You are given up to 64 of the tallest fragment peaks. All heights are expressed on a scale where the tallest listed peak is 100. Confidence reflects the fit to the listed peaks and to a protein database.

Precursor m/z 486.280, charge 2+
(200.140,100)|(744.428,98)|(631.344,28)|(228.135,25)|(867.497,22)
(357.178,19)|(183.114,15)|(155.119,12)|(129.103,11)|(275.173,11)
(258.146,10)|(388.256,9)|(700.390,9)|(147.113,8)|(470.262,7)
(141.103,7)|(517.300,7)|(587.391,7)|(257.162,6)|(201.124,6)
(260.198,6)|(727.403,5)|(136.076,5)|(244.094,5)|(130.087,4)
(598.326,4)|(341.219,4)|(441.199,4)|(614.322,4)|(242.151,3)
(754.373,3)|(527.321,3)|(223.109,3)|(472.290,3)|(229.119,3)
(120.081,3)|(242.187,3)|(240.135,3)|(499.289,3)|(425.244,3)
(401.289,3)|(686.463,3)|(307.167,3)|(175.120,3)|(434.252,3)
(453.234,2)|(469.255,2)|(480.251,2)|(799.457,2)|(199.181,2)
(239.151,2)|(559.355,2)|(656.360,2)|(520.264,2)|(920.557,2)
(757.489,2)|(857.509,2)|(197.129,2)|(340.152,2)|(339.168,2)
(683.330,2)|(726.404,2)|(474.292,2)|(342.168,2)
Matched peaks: 129.103 is y(1)-H2O, 130.087 is y(1)-NH3, 147.113 is y(1), 200.140 is a(2), 201.124 is int LD-CO, 228.135 is b(2), 229.119 is int LD, 242.151 is int QL, 242.187 is y(2)-H2O, 244.094 is int DQ, 260.198 is y(2), 307.167 is y(5)-H2O^2+, 341.219 is b(3), 357.178 is int LDQ, 388.256 is y(3), 470.262 is int ILDQ, 499.289 is y(4)-NH3, 614.322 is y(5)-NH3, 631.344 is y(5), 727.403 is y(6)-NH3, 744.428 is y(6), 857.509 is y(7)
Candidate sequences:
1) NILDQQLK, probability 99%
Modifications: none | Calculated mass: 970.5447 Da | Explained intensity: 66% | Backbone bonds with an ion: 6 of 7 | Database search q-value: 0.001 | Protein: Isoform 3 of Ubiquitin carboxyl-terminal hydrolase CYLD (Cyld, Q80TQ2-3) | Protein positions: 309-316 | Observed mass: 970.545 Da

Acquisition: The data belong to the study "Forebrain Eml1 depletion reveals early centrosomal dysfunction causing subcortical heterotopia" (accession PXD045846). The sample material stems from Mus musculus. Experimental condition: strain: Neuro2A; material: cells; genotype: BioID-EML1 T243A mutant; treatment: biotin; dose: 0.05 mM; extract: streptavidin pull-down of biotinylated proteins. Digestion: trypsin. The spectra come from Q Exactive, and fragmentation was by HCD.